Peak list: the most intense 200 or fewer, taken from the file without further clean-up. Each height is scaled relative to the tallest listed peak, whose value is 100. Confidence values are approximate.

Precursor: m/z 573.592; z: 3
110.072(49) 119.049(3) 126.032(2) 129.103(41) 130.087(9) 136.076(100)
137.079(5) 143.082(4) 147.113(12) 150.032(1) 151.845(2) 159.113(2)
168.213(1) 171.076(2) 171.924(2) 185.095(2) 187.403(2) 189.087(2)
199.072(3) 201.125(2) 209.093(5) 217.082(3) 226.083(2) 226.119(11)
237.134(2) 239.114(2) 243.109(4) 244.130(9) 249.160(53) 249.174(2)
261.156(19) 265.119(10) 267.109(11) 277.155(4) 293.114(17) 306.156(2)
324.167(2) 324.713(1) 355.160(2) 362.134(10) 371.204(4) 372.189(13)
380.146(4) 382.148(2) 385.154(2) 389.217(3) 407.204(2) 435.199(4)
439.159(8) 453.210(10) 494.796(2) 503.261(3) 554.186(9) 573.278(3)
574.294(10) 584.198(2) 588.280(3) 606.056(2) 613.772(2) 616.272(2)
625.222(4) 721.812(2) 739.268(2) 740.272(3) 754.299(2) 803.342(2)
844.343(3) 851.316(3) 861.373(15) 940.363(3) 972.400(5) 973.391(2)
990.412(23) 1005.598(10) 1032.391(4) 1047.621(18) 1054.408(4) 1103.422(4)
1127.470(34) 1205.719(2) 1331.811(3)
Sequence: IYESVHEGDDANQNK, high
Mods: none | Formula: C71H107N21O29 | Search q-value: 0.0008 | Species: Exaiptasia diaphana | Precursor neutral mass: 1717.754 Da | Order not fixed by the main ion series: E3-S4, G8-A11
Assigned peaks: Imm-Y = 136.076 | a2 = 249.160 | Imm-H = 110.072 | y1-H2O = 129.103 | y10 = 1127.470 | y9 = 990.412 | y2 = 261.156 | int(YE) = 293.114 | y8 = 861.373 | y3-NH3 = 372.189 | y1 = 147.113 | int(HE) = 267.109 | int(YES-H2O) = 362.134 | int(YE-CO) = 265.119 | int(ESVH) = 453.210 | y1-NH3 = 130.087 | y2-NH3 = 244.130 | int(HEGD) = 439.159 | Imm-Y iso1 = 137.079 | y9-H2O = 972.400 | int(YES) = 380.146 | b2 = 277.155 | y3-H2O = 371.204 | int(NQ) = 243.109 | y8-NH3 = 844.343 | y4 = 503.261 | int(ES-H2O) = 199.072 | y3 = 389.217 | int(ES) = 217.082 | y14^2 = 803.342 | int(SVH-H2O) = 306.156 | int(HE-CO) = 239.114 | int(VH) = 237.134 | int(ES-CO) = 189.087 | y9-NH3 = 973.391 | y11^2 = 613.772 | y13^2 = 721.812 | int(SVH) = 324.167

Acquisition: The sample material stems from Exaiptasia diaphana. Sample conditions: material: whole anemones; extract: TiO2 phosphopeptide enrichment after high pH fractionation. The peptides come from proteins digested with trypsin. The software merged each recognised isotope cluster into one peak at charge 1.